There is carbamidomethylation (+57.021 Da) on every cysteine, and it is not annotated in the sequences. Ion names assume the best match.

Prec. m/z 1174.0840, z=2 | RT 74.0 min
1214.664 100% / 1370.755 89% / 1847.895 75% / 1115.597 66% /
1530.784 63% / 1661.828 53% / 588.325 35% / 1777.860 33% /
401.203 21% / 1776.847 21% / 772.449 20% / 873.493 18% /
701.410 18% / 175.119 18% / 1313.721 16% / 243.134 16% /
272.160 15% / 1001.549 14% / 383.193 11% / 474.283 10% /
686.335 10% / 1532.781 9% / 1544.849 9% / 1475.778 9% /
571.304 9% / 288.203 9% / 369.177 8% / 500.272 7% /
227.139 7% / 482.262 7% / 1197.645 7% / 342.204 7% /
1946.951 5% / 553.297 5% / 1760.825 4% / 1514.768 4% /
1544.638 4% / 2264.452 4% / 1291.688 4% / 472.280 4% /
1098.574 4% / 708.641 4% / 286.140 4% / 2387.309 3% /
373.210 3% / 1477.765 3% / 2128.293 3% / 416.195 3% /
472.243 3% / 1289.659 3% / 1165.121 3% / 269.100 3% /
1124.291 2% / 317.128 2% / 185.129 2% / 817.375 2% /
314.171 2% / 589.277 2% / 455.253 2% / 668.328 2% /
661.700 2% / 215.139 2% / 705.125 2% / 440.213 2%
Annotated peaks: y1 at 175.12, AL internal at 185.13, LE-28 internal at 215.14, LE internal at 243.13, b3 at 272.16, VAD internal at 286.14, y2 at 288.20, ALE internal at 314.17, CGV internal at 317.13, LEV internal at 342.20, a4 at 373.21, b4-18 at 383.19, b4 at 401.20, CGVV internal at 416.20, a5 at 472.28, y3 at 474.28, b5-18 at 482.26, b5 at 500.27, b6-18 at 553.30, b6 at 571.30, y4 at 588.33, b7-18 at 668.33, b7 at 686.34, y5 at 701.41, y6 at 772.45, b8 at 817.38, y7 at 873.49, y8 at 1001.55, y9-17 at 1098.57, y9 at 1115.60, y10-17 at 1197.65, y10 at 1214.66, y11 at 1313.72, y12 at 1370.76, y13 at 1530.78, y14 at 1661.83, y15 at 1776.85, y15 iso1 at 1777.86, y16 at 1847.90, y17 at 1946.95
Assignment: SALEVADMCGVVNQTAINWIR
Certainty: 99%
Precursor error: +3.2 ppm; Explained intensity: 89%; Bond coverage: 18 of 20; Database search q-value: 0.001; Observed mass: 2346.153 Da; Order taken from the database: S1-L3

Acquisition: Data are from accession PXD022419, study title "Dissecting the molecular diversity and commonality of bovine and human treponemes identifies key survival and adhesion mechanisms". Sample conditions: organism: Treponema phagedenis; material: cell pellet. The digest was prepared with trypsin. MS/MS acquired on Q Exactive.